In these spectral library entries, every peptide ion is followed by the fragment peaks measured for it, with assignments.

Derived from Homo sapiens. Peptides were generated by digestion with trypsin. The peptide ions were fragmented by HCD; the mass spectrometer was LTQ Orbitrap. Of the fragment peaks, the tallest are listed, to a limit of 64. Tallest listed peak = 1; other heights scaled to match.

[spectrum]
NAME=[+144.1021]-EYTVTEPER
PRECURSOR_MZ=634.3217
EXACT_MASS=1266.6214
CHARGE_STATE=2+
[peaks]
(401.214,1.000) <y3>
(291.215,0.582)
(670.389,0.577)
(520.253,0.562) <b3-H2O>
(175.119,0.548) <y1>
(631.305,0.510) <y5>
(446.201,0.449)
(145.108,0.426) <intact tag>
(171.076,0.361)
(503.222,0.350)
(616.308,0.324)
(730.375,0.316) <y6>
(679.352,0.309)
(143.081,0.277)
(437.216,0.273) <b2>
(348.236,0.257)
(498.280,0.244)
(384.187,0.243) <y3-NH3>
(330.191,0.242)
(619.320,0.220) <b4-H2O>
(743.350,0.219)
(274.153,0.218) <b1>
(136.076,0.208) <Imm-Y>
(625.312,0.206) <precursor-H2O^2+>
(227.102,0.204)
(831.422,0.197) <y7>
(588.314,0.194)
(101.087,0.184)
(581.318,0.183)
(158.092,0.171) <y1-NH3>
(246.158,0.170) <a1>
(445.287,0.160)
(720.365,0.158) <b5-H2O>
(402.245,0.154)
(994.477,0.149) <y8>
(145.113,0.144)
(484.261,0.139)
(625.849,0.138)
(573.343,0.125)
(199.107,0.123)
(362.249,0.121)
(1123.523,0.120)
(388.267,0.118)
(939.520,0.112)
(509.281,0.107)
(494.236,0.107)
(419.272,0.104)
(366.175,0.103)
(637.330,0.103) <b4>
(727.368,0.100)
(614.291,0.100)
(373.218,0.099)
(470.284,0.098)
(530.253,0.096) <y4>
(460.249,0.095)
(688.408,0.095)
(625.806,0.093) <precursor-NH3^2+>
(1053.561,0.091)
(613.345,0.090)
(538.261,0.090) <b3>
(428.187,0.089)
(226.117,0.089)
(110.070,0.088)
(301.199,0.087)
ID confidence: strong

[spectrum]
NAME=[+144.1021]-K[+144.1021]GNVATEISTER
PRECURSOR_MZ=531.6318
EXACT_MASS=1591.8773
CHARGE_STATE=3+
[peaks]
(330.225,1.000)
(294.688,0.743) <b3^2+>
(492.240,0.505) <y4>
(421.259,0.382) <b6-H2O^2+>
(344.222,0.340) <b4^2+>
(605.324,0.338) <y5>
(379.741,0.257) <b5^2+>
(588.369,0.233) <b3>
(835.414,0.184) <y7>
(272.177,0.169)
(525.628,0.167) <precursor-H2O^3+>
(734.367,0.160) <y6>
(494.786,0.154) <b7^2+>
(321.711,0.151)
(259.188,0.148)
(280.691,0.140)
(687.437,0.124) <b4>
(485.780,0.118) <b7-H2O^2+>
(195.159,0.110)
(445.217,0.098) <y8-NH3^2+>
(758.474,0.098) <b5>
(175.119,0.097) <y1>
(145.109,0.078) <intact tag>
(405.209,0.076) <y3>
(343.730,0.069)
(659.443,0.069) <a4>
(430.265,0.067) <b6^2+>
(444.267,0.061)
(246.180,0.055)
(906.450,0.054) <y8>
(209.156,0.054) <b1^2+>
(101.087,0.052)
(321.220,0.048)
(365.743,0.048)
(291.215,0.046)
(502.286,0.044)
(650.291,0.042)
(716.356,0.041) <y6-H2O>
(535.264,0.040)
(501.278,0.040)
(329.724,0.040)
(408.249,0.040)
(516.292,0.035)
(237.667,0.035) <b2^2+>
(544.285,0.034)
(140.070,0.034)
(724.891,0.033)
(629.801,0.032)
(515.342,0.031)
(556.319,0.030)
(471.783,0.030)
(158.092,0.029) <y1-NH3>
(163.119,0.029)
(294.186,0.029)
(388.267,0.029)
(519.956,0.028)
(480.788,0.028)
(228.182,0.028)
(630.313,0.027)
(251.648,0.027)
(417.221,0.025)
(419.197,0.025)
(472.772,0.025)
(475.212,0.025) <y4-NH3>
ID confidence: very strong

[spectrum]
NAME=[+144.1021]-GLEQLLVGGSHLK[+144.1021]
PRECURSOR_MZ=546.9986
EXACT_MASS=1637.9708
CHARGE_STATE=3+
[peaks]
(685.402,1.000) <b5>
(572.316,0.932) <b4>
(404.300,0.904) <y2>
(291.215,0.708) <y1>
(742.433,0.641) <y6>
(444.258,0.372) <b3>
(798.484,0.318) <b6>
(421.254,0.240) <y7^2+>
(110.071,0.238) <Imm-H>
(541.361,0.181) <y3>
(841.502,0.177) <y7>
(371.720,0.157) <y6^2+>
(271.183,0.157) <y3^2+>
(461.285,0.138)
(657.406,0.125) <a5>
(145.107,0.095)
(628.391,0.090) <y4>
(315.217,0.090) <b2>
(405.257,0.084)
(452.224,0.069)
(460.286,0.067)
(202.133,0.064) <b1>
(388.229,0.063)
(477.796,0.058) <y8^2+>
(343.209,0.057) <y5^2+>
(246.193,0.056)
(544.322,0.054) <a4>
(551.293,0.053)
(150.066,0.052)
(120.081,0.052)
(225.098,0.046) <int. SH>
(145.113,0.044)
(424.230,0.044)
(251.150,0.044) <int. HL>
(684.400,0.041)
(667.391,0.040) <b5-H2O>
(179.092,0.039)
(136.075,0.039)
(207.087,0.038) <int. SH-H2O>
(540.994,0.038) <precursor-H2O^3+>
(223.154,0.037) <int. HL-CO>
(287.221,0.036) <a2>
(339.140,0.035) <int. GGSH>
(362.715,0.035) <y6-H2O^2+>
(246.098,0.034)
(129.065,0.034)
(724.420,0.033) <y6-H2O>
(402.245,0.033)
(516.289,0.032)
(416.264,0.032) <a3>
(178.133,0.031)
(311.146,0.031)
(314.698,0.030) <y4^2+>
(954.578,0.030) <b8>
(646.346,0.029)
(122.071,0.029)
(897.552,0.028) <b7>
(523.297,0.027)
(541.661,0.026)
(571.318,0.025)
(274.188,0.024) <y1-NH3>
(534.298,0.024)
(301.200,0.024)
(618.344,0.024) <b11^2+>
ID confidence: very strong

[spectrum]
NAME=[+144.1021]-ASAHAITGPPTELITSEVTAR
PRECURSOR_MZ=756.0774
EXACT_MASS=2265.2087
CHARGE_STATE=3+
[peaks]
(763.395,1.000) <y7>
(511.276,0.967) <b4>
(582.312,0.895) <b5>
(374.217,0.836) <b3>
(483.280,0.765) <a4>
(110.071,0.764) <Imm-H>
(291.215,0.704)
(445.290,0.646)
(707.385,0.577) <y13^2+>
(475.763,0.575) <b9^2+>
(256.142,0.562) <b4^2+>
(662.347,0.544) <y6>
(695.399,0.455) <b6>
(291.660,0.385) <b5^2+>
(639.335,0.365) <b12^2+>
(120.081,0.336)
(446.267,0.306)
(145.108,0.303) <intact tag>
(136.076,0.287)
(427.237,0.264) <b8^2+>
(630.332,0.257) <b12-H2O^2+>
(303.179,0.252) <b2>
(778.434,0.241) <b7-H2O>
(242.144,0.241)
(356.206,0.234) <b3-H2O>
(388.267,0.211)
(876.478,0.208) <y8>
(425.203,0.207) <int. PPTE>
(348.237,0.205)
(226.119,0.198)
(565.808,0.190) <b11-H2O^2+>
(695.877,0.190) <b13^2+>
(575.315,0.187) <y5>
(418.231,0.186) <b8-H2O^2+>
(278.150,0.179)
(181.097,0.176) <int. PT-H2O>
(155.081,0.174) <int. GP>
(346.222,0.168) <a3>
(175.119,0.166) <y1>
(103.054,0.166)
(171.076,0.155)
(101.088,0.149)
(454.280,0.148)
(334.204,0.146)
(853.465,0.145) <b8>
(403.711,0.143)
(400.266,0.138)
(301.198,0.136)
(428.230,0.136)
(430.243,0.135)
(141.102,0.133)
(127.087,0.128) <int. GP-CO>
(404.233,0.127)
(347.205,0.125) <y3>
(132.081,0.124)
(216.147,0.123) <b1>
(167.082,0.119)
(158.093,0.119) <y1-NH3>
(709.362,0.117)
(527.334,0.117)
(603.365,0.116)
(554.317,0.116) <a5>
(199.108,0.115) <int. PT>
(404.299,0.115)
ID confidence: very strong

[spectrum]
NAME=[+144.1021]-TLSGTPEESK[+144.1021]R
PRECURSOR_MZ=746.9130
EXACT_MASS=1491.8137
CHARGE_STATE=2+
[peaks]
(737.908,1.000) <precursor-H2O^2+>
(428.261,0.822) <b3-H2O>
(534.347,0.792) <y3>
(639.008,0.693)
(586.330,0.611) <b5-H2O>
(291.216,0.598)
(889.483,0.543) <y6>
(218.161,0.471) <a1>
(345.187,0.417)
(145.108,0.405) <intact tag>
(485.285,0.396) <b4-H2O>
(246.156,0.352) <b1>
(724.896,0.352)
(171.075,0.337)
(639.339,0.335)
(663.389,0.334) <y4>
(175.118,0.334) <y1>
(101.087,0.318)
(143.080,0.311)
(699.374,0.288)
(501.275,0.276)
(446.272,0.269) <b3>
(445.247,0.258) <y6^2+>
(461.282,0.249)
(737.402,0.234)
(736.906,0.229)
(560.311,0.212)
(348.235,0.211)
(639.676,0.207)
(167.092,0.197)
(503.292,0.195) <b4>
(202.130,0.191)
(158.091,0.189) <y1-NH3>
(668.867,0.174)
(419.275,0.162)
(469.213,0.162)
(604.344,0.158) <b5>
(163.119,0.156)
(359.241,0.154) <b2>
(474.315,0.154)
(418.277,0.145) <a3>
(739.897,0.142)
(426.245,0.140)
(576.347,0.136) <a5>
(516.325,0.136)
(651.351,0.136) <b10-NH3^2+>
(148.890,0.132)
(665.853,0.132)
(110.071,0.129)
(681.364,0.129)
(732.401,0.129)
(662.292,0.128)
(234.326,0.126)
(735.365,0.123)
(490.310,0.122)
(1485.681,0.122)
(447.314,0.121) <y2>
(558.336,0.121)
(693.356,0.121)
(500.296,0.120)
(545.496,0.113)
(993.526,0.112)
(560.355,0.111)
(141.101,0.111)
ID confidence: very strong